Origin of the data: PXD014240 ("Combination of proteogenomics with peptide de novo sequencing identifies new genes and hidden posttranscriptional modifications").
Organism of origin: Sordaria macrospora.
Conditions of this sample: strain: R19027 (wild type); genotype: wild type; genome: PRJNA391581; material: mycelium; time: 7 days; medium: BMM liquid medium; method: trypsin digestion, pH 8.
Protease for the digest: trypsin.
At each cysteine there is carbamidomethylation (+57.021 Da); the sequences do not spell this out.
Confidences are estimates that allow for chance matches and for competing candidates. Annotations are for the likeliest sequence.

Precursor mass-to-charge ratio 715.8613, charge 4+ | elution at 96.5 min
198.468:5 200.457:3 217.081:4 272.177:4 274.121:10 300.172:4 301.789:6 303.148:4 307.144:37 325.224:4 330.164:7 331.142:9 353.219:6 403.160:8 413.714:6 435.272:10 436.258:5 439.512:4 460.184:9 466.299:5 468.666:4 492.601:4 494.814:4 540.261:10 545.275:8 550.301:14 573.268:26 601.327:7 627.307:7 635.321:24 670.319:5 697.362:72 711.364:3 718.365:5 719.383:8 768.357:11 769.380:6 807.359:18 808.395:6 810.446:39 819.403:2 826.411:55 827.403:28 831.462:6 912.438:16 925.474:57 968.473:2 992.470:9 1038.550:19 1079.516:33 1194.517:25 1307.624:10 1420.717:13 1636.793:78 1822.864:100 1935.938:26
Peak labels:
307.144 → y_2 +CK
635.321 → y_6
807.359 → y_8 +GD
992.470 → y_10 +GK
1079.516 → y_11 +S
540.261 → y_11(2+)
1307.624 → y_13 +LD
1420.717 → y_14 +L
768.357 → y_15(2+) +D
1636.793 → y_16 +T
1822.864 → y_17 +W
1935.938 → y_18 +I
968.473 → y_18(2+)
274.121 → b_2 +LC
331.142 → b_3 +G
573.268 → b_5 +LE
670.319 → b_6 +P
769.380 → b_7 +V
826.411 → b_8 +G
925.474 → b_9 +V
1038.550 → b_10 +I
808.395 → b_8-18
303.148 → a_3
545.275 → a_5
711.364 → precursor-18(4+)
217.081 → internal TD
272.177 → internal IW-28
300.172 → internal IW
330.164 → internal TDL
353.219 → internal PVGV
403.160 → internal WTD
460.184 → internal CGLE
466.299 → internal PVGVI
First choice: LCGLEPVGVIWTDLLDSGKGDGSAICK
Estimated confidence: 99%
Precursor mass error: +0.5 ppm; Cleavages seen: 17 of 26; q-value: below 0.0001; Observed mass: 2859.416 Da